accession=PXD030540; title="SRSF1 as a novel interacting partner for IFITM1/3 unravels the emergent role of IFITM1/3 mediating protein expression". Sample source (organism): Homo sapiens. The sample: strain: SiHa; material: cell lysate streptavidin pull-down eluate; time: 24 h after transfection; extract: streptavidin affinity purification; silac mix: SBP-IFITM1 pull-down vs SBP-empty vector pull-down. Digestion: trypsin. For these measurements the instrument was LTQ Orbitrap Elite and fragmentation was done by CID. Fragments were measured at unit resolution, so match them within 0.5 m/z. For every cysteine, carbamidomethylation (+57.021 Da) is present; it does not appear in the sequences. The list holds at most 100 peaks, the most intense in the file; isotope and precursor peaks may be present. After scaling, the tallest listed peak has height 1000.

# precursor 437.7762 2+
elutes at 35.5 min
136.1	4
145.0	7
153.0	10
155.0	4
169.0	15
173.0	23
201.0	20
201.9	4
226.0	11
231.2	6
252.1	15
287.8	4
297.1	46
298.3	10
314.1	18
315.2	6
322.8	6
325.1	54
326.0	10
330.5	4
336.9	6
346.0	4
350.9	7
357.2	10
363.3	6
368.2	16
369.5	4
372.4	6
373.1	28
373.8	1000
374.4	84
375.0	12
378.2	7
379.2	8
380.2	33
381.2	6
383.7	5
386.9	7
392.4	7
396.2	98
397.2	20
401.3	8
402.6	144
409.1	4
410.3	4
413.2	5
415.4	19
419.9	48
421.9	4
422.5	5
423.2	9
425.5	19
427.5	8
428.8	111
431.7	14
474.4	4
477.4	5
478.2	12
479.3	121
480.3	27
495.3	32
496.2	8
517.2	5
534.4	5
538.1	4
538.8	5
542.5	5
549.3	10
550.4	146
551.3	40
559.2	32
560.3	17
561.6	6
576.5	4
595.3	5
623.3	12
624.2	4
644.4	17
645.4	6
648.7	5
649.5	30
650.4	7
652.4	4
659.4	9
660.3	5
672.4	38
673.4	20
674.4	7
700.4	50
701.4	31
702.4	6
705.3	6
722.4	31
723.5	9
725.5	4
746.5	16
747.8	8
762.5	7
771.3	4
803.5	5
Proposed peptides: {"AGPVAVQVK(+6.02)": 0.99}
Modifications: a heavy SILAC label on K9; Elemental formula: C33[13C]6H69N11O11; Calculated monoisotopic mass: 873.5379 Da; Precursor error: -0.1 ppm; Species: Homo sapiens; Stretches of unproven order: Q7-V8
Interpreted peaks: 297.1 = a4, 325.1 = b4, 373.8 = y7(2+), 380.2 = y3, 381.2 = y3 M+1, 396.2 = b5, 397.2 = b5 M+1, 402.6 = y8(2+), 428.8 = p-H2O(2+), 479.3 = y4, 480.3 = y4 M+1, 495.3 = b6, 496.2 = b6 M+1, 550.4 = y5, 551.3 = y5 M+1, 649.5 = y6, 650.4 = y6 M+1, 722.4 = b8, 723.5 = b8 M+1